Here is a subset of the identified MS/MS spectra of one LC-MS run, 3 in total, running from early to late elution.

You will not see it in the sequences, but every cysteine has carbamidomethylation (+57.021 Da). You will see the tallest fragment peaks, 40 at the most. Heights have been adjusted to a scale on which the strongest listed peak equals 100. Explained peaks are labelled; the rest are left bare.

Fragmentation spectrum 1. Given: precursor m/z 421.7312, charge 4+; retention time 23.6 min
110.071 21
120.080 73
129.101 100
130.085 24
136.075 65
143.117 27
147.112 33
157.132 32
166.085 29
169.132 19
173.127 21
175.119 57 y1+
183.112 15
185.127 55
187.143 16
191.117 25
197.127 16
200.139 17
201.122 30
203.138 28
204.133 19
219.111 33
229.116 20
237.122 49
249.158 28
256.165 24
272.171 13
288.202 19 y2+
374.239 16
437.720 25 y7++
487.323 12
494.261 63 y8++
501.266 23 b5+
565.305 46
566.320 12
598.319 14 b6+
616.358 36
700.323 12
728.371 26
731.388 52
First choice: SGKLDPVIGRDEEIR [90%]
Mass error: +0.3 ppm
Bonds covered: 6 of 14
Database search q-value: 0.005
Measured neutral mass: 1682.896 Da
Residues the ladder does not order: S1-D5, G9-E13

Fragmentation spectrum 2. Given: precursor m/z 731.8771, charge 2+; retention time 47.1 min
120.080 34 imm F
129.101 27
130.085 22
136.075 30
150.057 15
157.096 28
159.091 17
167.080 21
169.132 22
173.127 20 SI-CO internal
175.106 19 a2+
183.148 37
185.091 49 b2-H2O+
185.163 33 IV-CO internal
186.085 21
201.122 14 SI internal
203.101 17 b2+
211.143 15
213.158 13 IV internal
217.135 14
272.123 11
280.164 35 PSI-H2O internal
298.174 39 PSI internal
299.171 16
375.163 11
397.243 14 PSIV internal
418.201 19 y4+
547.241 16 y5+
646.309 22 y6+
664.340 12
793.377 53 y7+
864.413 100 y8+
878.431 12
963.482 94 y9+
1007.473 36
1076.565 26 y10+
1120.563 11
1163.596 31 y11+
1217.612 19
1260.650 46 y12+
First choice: TTPSIVAFVEGGER [99%]
Mass error: -4.6 ppm
Bonds covered: 9 of 13
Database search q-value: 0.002
Measured neutral mass: 1461.740 Da
Residues the ladder does not order: G11-R14

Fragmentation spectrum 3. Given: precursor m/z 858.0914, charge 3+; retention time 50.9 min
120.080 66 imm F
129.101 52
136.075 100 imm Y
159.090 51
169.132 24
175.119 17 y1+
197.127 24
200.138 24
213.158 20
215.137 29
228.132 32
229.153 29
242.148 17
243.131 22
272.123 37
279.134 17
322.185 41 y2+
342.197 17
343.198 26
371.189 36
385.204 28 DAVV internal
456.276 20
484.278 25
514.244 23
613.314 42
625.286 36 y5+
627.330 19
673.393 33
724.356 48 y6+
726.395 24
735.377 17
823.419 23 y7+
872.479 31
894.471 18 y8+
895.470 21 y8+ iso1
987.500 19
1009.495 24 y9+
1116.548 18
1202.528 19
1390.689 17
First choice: EASEGELKGVLGYTEDAVVSTDFR [90%]
Mass error: +7.1 ppm
Bonds covered: 7 of 23
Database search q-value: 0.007
Measured neutral mass: 2571.252 Da
Residues the ladder does not order: E1-E15, S20-D22

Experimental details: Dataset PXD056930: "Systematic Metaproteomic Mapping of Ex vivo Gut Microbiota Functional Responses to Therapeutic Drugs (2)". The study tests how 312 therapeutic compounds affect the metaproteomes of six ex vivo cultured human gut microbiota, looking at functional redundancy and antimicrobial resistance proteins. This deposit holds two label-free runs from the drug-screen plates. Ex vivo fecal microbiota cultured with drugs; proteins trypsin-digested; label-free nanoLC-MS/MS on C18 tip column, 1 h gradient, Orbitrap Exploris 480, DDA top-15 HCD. Sample details: organism: human gut metagenome; material: feces (ex vivo cultured gut microbiota). Digest: trypsin. Note that the data were acquired on Orbitrap Exploris 480 with HCD fragmentation.